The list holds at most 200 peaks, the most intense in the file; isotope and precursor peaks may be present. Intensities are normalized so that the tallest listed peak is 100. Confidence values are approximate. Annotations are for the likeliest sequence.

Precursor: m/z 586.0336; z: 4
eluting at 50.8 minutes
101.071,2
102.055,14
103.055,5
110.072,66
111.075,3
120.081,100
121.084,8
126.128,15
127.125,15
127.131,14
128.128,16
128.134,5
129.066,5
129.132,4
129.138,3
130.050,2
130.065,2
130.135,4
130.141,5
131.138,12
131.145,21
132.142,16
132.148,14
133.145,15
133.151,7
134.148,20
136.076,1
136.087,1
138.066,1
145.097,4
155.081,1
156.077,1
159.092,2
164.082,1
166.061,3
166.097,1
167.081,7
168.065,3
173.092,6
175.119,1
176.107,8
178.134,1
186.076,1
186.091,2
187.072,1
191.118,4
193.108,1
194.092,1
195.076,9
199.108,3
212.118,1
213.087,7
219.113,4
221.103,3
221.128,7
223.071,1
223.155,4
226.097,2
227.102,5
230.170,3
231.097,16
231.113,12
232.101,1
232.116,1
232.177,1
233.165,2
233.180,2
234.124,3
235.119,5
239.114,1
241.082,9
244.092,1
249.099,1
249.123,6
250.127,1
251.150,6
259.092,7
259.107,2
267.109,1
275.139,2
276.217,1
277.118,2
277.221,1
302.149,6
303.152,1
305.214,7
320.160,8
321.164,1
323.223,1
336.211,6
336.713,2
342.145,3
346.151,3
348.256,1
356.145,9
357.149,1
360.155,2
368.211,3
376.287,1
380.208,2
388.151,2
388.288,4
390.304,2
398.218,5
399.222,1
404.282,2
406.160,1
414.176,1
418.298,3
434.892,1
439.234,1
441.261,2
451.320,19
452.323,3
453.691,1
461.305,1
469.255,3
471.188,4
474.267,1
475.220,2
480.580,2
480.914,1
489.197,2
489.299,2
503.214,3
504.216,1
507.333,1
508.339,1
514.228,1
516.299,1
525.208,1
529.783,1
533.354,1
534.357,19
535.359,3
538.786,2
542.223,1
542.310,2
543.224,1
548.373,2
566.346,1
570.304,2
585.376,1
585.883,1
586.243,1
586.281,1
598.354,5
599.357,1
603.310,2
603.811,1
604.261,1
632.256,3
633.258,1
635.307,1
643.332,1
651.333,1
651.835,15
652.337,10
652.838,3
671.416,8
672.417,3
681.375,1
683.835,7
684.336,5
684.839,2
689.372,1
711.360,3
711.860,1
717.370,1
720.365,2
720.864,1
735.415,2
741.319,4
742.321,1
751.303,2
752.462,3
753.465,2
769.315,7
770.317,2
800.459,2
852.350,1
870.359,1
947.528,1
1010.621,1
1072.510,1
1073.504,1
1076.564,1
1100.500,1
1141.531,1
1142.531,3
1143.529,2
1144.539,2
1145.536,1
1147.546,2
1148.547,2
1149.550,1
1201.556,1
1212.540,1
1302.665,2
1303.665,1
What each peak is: 120.081: immonium F | 110.072: immonium H | 131.145: reporter ion | 134.148: reporter ion | 534.357: y2-CH4SO | 451.320: y1 | 128.128: reporter ion | 231.097: a2 | 132.142: reporter ion | 127.125: reporter ion | 651.835: y8-CH4SO^2 | 126.128: reporter ion | 133.145: reporter ion | 127.131: reporter ion | 102.055: a1 | 132.148: reporter ion | 231.113: internal FT-H2O | 131.138: reporter ion | 652.337: y8-CH4SO^2 M+1 | 356.145: internal PEE | 241.082: b2-H2O | 121.084: immonium F M+1 | 671.416: y3-CH4SO | 320.160: internal FTA | 683.835: y8^2 | 305.214: cleaved tag | 259.092: b2 | 769.315: internal PEEFEH | 133.151: reporter ion | 221.128: internal FT-CO | 336.211: y3-CH4SO^2 | 173.092: internal TA | 251.150: internal LH | 302.149: internal FTA-H2O | 249.123: internal FT | 398.218: internal FLH | 227.102: internal PE | 130.141: reporter ion | 128.134: reporter ion | 235.119: internal HP | 684.336: y8^2 M+1 | 598.354: y2 | 145.097: internal TA-CO | 129.132: reporter ion | 130.135: reporter ion | 191.118: internal AF-CO | 219.113: internal AF | 223.155: internal LH-CO | 129.138: reporter ion | 368.211: y3^2 | 652.838: y8-CH4SO^2 M+2 | 632.256: internal PEEFE | 111.075: immonium H M+1 | 452.323: y1 M+1 | 535.359: y2-CH4SO M+1 | 199.108: internal PE-CO | 503.214: internal PEEF | 672.417: y3-CH4SO M+1 | 469.255: internal AFLH | 388.151: b3-H2O | 770.317: internal PEEFEH M+1 | 336.713: y3-CH4SO^2 M+1 | 735.415: y3 | 800.459: y4-CH4SO | 684.839: y8^2 M+2 | 1302.665: y8-CH4SO | 259.107: internal EF-H2O | 277.118: internal EF | 603.310: y7-CH4SO^2 | 489.197: b4-H2O | 603.811: y7-CH4SO^2 M+1 | 267.109: internal EH | 947.528: y5-CH4SO | 504.216: internal PEEF M+1 | 239.114: internal EH-CO | 321.164: internal FTA M+1 | 399.222: internal FLH M+1 | 1303.665: y8-CH4SO M+1 | 357.149: internal PEE M+1 | 406.160: b3 | 633.258: internal PEEFE M+1 | 232.101: a2 M+1 | 1201.556: b10 | 232.116: internal FT-H2O M+1 | 599.357: y2 M+1 | 1072.510: b9 | 414.176: internal FEH | 249.099: internal EH-H2O | 543.224: internal EFEH | 250.127: internal FT M+1 | 155.081: internal TA-H2O | 635.307: y7^2 | 1073.504: b9 M+1 | 1076.564: y6-CH4SO | 303.152: internal FTA-H2O M+1
Proposed peptides: {"EEFTAFLHPEEFEHM[Oxidation]K[TMTpro]": "65%"}
Observed mass: 2340.105 Da

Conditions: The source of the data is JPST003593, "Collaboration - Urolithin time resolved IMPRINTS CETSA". Taxonomy: Homo sapiens. The sample: strain: HEK293; material: cells; fraction: 2. The digesting enzyme was trypsin. The measurements used Q Exactive as the mass spectrometer and HCD for fragmentation.